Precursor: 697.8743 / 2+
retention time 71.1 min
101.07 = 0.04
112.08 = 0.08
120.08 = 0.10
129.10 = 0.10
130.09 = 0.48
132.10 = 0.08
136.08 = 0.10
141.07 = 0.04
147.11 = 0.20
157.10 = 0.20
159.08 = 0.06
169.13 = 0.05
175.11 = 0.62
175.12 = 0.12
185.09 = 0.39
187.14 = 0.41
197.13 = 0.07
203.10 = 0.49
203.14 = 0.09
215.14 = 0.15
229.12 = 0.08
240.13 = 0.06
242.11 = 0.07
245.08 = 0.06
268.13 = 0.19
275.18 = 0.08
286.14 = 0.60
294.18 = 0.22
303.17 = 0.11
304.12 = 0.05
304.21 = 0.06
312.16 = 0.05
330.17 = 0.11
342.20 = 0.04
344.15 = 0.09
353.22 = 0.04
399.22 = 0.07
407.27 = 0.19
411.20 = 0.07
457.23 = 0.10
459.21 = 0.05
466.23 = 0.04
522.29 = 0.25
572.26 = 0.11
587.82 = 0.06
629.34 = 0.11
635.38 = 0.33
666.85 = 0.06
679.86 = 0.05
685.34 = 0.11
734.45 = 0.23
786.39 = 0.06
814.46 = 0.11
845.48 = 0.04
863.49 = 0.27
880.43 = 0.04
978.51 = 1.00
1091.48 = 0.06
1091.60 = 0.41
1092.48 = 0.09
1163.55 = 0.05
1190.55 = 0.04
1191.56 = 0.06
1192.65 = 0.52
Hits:
1. TTTLDEVLDLFK [high, 99%]
Elemental formula: C63H103N13O22 | Monoisotopic mass: 1393.7341 Da | Share of listed intensity explained: 75% | Bond coverage: 10 of 11 | Source protein: Slr1818 protein (slr1818, P73706) | Position in protein: 2-13 | Organism: Synechocystis sp. | Precursor neutral mass: 1393.734 Da
Identified fragments: 120.08 imm F, 129.10 y1-H2O, 130.09 y1-NH3, 147.11 y1, 175.11 a2, 185.09 b2-H2O, 187.14 int(TL-CO), 197.13 int(TL-H2O), 203.10 b2, 215.14 int(TL), 229.12 int(LD), 245.08 int(DE), 286.14 b3-H2O, 294.18 y2, 312.16 int(TLD-H2O), 330.17 int(TLD), 342.20 int(EVL), 344.15 int(DEV), 399.22 b4-H2O, 407.27 y3, 457.23 int(LDEV), 459.21 int(TLDE), 522.29 y4, 587.82 y10-H2O++, 635.38 y5, 734.45 y6, 845.48 y7-H2O, 863.49 y7, 978.51 y8, 1091.60 y9, 1192.65 y10

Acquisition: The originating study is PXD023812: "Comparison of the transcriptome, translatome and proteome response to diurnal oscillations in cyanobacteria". Source species: Synechocystis sp. PCC 6803 substr. GT-I. The sample: strain: PCC 6803 substrain GT-I; material: cells; medium: BG-11; setting: turbidostat photobioreactor, artificial day-night light regime, 7% CO2. Protease: trypsin. The mass spectrometer used was Q Exactive HF, with HCD as the fragmentation method.